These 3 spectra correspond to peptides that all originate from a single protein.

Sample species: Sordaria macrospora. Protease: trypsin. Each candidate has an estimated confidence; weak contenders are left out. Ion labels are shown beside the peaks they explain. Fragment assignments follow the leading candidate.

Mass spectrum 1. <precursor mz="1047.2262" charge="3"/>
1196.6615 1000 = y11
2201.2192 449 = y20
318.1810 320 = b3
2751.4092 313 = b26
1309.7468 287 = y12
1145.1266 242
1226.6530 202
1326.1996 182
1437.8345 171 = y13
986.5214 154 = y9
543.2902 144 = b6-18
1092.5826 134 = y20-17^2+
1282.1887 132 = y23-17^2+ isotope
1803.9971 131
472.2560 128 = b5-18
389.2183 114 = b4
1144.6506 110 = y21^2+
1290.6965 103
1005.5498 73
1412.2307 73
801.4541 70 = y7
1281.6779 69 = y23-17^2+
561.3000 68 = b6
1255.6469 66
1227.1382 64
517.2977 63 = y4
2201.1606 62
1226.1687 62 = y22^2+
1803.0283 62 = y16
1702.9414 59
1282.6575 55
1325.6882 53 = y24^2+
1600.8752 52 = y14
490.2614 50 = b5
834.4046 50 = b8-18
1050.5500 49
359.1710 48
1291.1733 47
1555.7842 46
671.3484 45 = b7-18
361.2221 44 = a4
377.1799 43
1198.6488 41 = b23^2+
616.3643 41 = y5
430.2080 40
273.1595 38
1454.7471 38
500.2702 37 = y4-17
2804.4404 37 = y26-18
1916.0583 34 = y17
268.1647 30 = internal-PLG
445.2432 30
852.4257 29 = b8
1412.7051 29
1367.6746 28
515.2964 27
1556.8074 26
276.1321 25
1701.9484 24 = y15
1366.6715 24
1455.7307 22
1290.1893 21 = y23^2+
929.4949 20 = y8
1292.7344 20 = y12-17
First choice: GFIATAQYSPSTITTYKLPLGQGQVQLEK
Match probability: 0.99
Alternatives: none in contention

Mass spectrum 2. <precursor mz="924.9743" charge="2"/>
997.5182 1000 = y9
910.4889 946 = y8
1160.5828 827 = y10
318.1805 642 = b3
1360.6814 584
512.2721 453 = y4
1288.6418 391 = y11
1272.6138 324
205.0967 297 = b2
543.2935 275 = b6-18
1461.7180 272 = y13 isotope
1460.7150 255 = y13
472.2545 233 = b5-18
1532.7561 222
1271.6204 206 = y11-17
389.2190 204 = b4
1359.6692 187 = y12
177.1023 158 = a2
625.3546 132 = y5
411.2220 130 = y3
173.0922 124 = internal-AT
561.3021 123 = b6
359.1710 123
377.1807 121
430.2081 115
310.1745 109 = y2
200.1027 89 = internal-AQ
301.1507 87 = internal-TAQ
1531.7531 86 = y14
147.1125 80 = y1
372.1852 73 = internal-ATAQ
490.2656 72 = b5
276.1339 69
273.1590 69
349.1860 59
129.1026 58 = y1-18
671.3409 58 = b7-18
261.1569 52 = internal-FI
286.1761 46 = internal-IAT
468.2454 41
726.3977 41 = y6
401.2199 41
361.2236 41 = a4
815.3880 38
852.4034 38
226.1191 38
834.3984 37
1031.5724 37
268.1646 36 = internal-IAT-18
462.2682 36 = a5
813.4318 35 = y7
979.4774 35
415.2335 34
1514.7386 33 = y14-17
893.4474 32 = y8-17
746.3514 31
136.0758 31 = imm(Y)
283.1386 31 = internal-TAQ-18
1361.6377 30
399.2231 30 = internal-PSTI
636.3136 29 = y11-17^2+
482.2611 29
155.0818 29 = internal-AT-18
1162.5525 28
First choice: GFIATAQYSPSTITTYK
Match probability: 0.99
Alternatives: none in contention

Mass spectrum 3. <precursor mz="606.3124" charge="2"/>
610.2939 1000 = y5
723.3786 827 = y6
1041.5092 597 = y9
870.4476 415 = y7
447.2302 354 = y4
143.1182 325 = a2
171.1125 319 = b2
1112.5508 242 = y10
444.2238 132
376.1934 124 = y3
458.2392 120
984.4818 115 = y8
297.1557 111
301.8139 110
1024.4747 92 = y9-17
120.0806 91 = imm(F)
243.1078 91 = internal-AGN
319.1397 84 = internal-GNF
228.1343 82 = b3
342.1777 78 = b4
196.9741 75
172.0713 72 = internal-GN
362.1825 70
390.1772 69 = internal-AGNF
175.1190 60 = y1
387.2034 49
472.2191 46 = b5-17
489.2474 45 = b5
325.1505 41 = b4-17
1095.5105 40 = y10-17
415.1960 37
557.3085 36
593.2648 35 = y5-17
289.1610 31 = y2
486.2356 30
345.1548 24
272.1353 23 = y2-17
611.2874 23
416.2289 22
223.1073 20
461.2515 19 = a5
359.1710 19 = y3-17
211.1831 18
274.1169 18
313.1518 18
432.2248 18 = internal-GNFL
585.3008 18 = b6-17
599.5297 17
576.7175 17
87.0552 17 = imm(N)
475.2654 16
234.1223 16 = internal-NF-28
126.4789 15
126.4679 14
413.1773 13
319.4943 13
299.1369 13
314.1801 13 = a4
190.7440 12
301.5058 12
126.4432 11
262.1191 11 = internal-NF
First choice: VAGNFLYASNR
Match probability: 0.99
Alternatives: none in contention

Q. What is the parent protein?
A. 6-phosphogluconolactonase (SMACR_07732, A0A8S8ZMK4).

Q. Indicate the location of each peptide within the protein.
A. GFIATAQYSPSTITTYK (120-136), GFIATAQYSPSTITTYKLPLGQGQVQLEK (120-148), VAGNFLYASNR (281-291).

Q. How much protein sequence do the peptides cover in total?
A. Coverage by residue: 40 of 390 (10%).